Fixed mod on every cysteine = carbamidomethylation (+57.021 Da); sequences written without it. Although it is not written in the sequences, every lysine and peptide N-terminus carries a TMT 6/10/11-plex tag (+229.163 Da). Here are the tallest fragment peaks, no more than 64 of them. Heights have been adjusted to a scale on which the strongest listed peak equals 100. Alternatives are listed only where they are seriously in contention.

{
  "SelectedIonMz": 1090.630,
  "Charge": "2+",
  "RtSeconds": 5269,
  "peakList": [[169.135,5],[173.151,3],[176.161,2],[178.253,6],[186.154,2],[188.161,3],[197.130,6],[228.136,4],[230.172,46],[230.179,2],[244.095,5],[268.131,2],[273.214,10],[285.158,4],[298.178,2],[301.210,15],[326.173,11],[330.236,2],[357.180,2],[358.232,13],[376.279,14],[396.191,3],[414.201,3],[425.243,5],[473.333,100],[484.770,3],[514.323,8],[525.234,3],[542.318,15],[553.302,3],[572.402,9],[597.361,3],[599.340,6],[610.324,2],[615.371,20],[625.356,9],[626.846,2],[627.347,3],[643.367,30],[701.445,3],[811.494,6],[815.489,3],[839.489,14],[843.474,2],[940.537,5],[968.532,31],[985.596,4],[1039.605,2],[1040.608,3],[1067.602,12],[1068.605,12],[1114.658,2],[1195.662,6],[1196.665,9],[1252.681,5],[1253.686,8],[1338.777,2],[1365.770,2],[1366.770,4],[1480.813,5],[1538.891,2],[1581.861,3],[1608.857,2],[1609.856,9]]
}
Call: AGPSTPVEVQGLNEVPK
Confidence: firm
Modified residues: only the fixed ones | Molecular formula: C91[13C]8H164N22[15N]2O30 | Cleavages seen: 14 of 16 | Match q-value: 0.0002 | Protein: Translation initiation factor IF-2 (infB, Q24UI6) | Taxon: Desulfitobacterium hafniense | Neutral mass: 2179.245 Da
Matched peaks: int. PV-CO (169.14), int. PV (197.13), int. VQ (228.14), intact tag (230.17), int. NE (244.10), a1+ (273.21), int. VQG (285.16), int. TPV (298.18), b1+ (301.21), int. PVE (326.17), a2+ (330.24), int. EVQ (357.18), b2+ (358.23), y1+ (376.28), int. EVQG (414.20), int. PVEV (425.24), y2+ (473.33), a4+ (514.32), b4+ (542.32), int. PVEVQ (553.30), y3+ (572.40), int. PVEVQG (610.32), a5+ (615.37), b5-H2O+ (625.36), b5+ (643.37), y4+ (701.45), a7+ (811.49), y5+ (815.49), b7+ (839.49), a8+ (940.54), b8+ (968.53), y7+ (985.60), a9+ (1039.61), a9+ iso1 (1040.61), b9+ (1067.60), b9+ iso1 (1068.61), b10+ (1195.66), b11+ (1252.68), b11+ iso1 (1253.69), b12+ (1365.77), b12+ iso1 (1366.77), b14+ (1608.86)

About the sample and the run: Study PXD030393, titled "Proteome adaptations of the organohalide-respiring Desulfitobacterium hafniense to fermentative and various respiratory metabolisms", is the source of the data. The sample comes from Desulfitobacterium hafniense DCB-2. Sample conditions: strain: DCB-2; material: cells; extract: OFF-Gel peptide fraction; fraction: 02. Digestion of the proteins employed trypsin. The fragmentation method was HCD, and the measurements were made on Orbitrap Fusion Lumos.